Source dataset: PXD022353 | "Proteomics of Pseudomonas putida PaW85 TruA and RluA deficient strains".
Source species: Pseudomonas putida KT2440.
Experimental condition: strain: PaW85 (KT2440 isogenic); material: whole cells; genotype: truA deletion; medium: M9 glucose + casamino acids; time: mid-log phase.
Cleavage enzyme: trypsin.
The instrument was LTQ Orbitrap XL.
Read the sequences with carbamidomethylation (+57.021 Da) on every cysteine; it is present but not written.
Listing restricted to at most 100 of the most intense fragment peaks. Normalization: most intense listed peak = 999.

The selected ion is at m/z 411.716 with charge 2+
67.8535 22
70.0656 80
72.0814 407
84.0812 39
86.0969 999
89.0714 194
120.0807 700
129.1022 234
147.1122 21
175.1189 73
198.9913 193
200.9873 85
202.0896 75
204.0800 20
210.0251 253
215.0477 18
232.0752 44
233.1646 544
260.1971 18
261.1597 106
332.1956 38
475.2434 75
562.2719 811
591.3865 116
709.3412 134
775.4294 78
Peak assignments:
mz,ion
175.12,y1
475.24,y4
562.27,y5
709.34,y6
261.16,b2
233.16,a2
86.10,imm. L/I
120.08,imm. F
Best candidate: LFSGGWR
Reliability: 90%
Formula: C39H55N11O9
Theoretical neutral mass: 821.4184 Da
Matched intensity: 64%
Bond coverage: 4 of 6
Source protein: Ribonuclease R (rnr, Q88DE6)
Species: Pseudomonas putida
Precursor neutral mass: 821.417 Da
Order not fixed by the main ion series: G4-W6